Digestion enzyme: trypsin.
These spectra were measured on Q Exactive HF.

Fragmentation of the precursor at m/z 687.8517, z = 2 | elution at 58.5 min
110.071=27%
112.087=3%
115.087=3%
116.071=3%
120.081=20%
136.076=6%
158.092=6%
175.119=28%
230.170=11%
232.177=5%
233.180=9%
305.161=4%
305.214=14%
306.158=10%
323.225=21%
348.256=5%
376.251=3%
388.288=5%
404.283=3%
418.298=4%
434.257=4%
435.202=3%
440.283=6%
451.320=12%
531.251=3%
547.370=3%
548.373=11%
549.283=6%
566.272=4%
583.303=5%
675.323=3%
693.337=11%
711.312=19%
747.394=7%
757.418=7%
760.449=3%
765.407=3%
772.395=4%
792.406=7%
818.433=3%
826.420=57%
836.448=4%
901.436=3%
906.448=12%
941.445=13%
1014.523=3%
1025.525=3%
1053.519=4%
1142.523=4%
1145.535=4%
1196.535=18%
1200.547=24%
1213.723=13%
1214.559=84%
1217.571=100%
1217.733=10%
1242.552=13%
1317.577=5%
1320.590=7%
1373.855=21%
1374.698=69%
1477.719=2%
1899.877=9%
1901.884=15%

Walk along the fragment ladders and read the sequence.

Precursor: m/z 687.8517; charge: 2+; neutral mass: 1373.689 Da.

Reading the y ions from the C-terminus, with water plus a proton (19.018) as the start:
y1 175.119: +156.101 = R
y 583.303: +408.184 = a gap of unknown composition
y 826.420: +243.117 = a gap that fits G + W, or R + S (order open)
y 941.445: +115.025 = D
Between the last y ion and the whole peptide (MH+): 433.25 = E with the terminal +304.21

b ions read from the N-terminal end; the starting point is a proton (1.007):
b1 434.257: +433.250 = E with the terminal +304.21
b2 549.283: +115.026 = D
b4 693.337: +144.054 = a gap that fits G + S (order open)
b5 792.406: +99.069 = V
b6 906.448: +114.042 = N
b7 1053.519: +147.071 = F
What remains between the final b ion and the whole peptide (MH+, less water)? 303.17 = a gap that fits F + R (order open)

Across the two ladders, b 1053.519 to the complement of y 175.119: 147.07 = F

Sequence with mass gaps: [TMTpro]-ED<144.054>VNFFR.

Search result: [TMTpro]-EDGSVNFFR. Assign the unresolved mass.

144.054 = GS (calculated 144.053)
Peptide mass: 1373.690 Da (calculated).

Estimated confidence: 99%
Annotated peaks: {"175.119": "y1", "583.303": "y4", "826.420": "y7", "941.445": "y8", "434.257": "b1", "549.283": "b2", "693.337": "b4", "792.406": "b5", "906.448": "b6", "1053.519": "b7", "158.092": "y1-NH3", "305.161": "y2-NH3", "566.272": "y4-NH3", "675.323": "b4-H2O", "1025.525": "a7", "1374.698": "precursor", "112.087": "R-NH3 immonium", "120.081": "F immonium", "305.214": "whole tag"}